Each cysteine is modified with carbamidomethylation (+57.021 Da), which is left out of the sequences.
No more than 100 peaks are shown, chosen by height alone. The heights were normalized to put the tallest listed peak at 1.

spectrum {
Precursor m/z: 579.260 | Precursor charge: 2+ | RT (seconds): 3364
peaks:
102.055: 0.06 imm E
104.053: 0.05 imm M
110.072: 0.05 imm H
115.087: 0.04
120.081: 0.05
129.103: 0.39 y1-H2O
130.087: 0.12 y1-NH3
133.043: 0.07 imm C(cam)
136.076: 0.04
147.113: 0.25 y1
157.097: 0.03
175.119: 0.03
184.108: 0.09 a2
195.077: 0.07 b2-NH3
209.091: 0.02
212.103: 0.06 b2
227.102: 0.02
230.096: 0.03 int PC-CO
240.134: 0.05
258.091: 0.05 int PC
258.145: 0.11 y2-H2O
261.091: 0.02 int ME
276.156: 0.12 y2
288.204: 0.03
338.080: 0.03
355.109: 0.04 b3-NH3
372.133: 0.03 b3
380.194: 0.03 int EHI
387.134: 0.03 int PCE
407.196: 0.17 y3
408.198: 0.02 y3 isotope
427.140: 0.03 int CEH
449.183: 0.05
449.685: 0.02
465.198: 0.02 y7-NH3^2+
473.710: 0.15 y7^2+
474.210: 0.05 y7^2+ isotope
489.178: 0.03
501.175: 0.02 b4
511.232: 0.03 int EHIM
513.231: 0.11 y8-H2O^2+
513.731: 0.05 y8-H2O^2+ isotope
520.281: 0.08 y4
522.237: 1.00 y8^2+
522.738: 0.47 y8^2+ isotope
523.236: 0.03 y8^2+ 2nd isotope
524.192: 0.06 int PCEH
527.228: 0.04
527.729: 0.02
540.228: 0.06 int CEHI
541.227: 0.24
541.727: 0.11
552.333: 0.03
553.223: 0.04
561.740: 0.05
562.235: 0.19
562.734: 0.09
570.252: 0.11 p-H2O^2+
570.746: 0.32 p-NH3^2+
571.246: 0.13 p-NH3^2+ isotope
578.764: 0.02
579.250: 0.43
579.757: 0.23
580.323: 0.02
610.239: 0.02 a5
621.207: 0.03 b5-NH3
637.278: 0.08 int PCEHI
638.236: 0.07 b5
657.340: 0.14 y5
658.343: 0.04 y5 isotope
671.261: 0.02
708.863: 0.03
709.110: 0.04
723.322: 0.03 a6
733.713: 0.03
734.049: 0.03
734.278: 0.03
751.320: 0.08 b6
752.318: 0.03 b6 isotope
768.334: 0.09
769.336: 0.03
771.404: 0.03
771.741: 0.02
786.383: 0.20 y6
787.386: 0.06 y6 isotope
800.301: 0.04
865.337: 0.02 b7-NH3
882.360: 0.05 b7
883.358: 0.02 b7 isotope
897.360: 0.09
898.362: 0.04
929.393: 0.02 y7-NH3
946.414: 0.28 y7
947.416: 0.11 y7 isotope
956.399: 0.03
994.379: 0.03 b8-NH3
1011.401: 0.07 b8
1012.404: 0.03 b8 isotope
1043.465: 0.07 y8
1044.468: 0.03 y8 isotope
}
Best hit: NPCEHIMEK
Confidence in the match: high, 99%
Elemental formula: C47H76N14O16S2
Calculated mass: 1156.5005 Da
Precursor neutral mass: 1156.505 Da
Order not fixed by the main ion series: none

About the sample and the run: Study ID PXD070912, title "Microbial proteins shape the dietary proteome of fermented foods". Sample details: material: tempeh; extract: SDS lysate, S-Trap tryptic peptides. Digestion enzyme: trypsin. Peptides were fragmented with HCD and the spectra were recorded on Orbitrap Exploris 480.